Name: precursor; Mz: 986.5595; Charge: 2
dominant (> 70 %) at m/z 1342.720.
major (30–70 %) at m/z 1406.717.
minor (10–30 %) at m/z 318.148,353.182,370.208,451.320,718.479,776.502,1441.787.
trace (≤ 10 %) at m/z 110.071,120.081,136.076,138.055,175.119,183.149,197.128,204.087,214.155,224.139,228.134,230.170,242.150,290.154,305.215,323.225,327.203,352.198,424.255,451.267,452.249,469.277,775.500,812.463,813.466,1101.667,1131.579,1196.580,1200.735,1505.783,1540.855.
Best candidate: M(ox)GLVDQLVDPLGPGIK(tmtpro)
Posterior probability: 0.75
Precursor neutral mass: 1971.104 Da
Fragment ions: 451.320 -> y1 | 718.479 -> y4 | 775.500 -> y5 | 318.148 -> b3 | 290.154 -> a3 | 305.215 -> tag ion

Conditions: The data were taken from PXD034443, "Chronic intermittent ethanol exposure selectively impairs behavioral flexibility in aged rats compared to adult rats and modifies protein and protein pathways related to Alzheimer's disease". Sample: Rattus norvegicus. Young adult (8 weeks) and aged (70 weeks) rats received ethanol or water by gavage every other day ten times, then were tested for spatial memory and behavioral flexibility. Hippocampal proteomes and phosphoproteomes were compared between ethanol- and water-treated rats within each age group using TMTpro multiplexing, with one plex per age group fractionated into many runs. The sample was digested using trypsin. Note that the instrument was Q Exactive HF.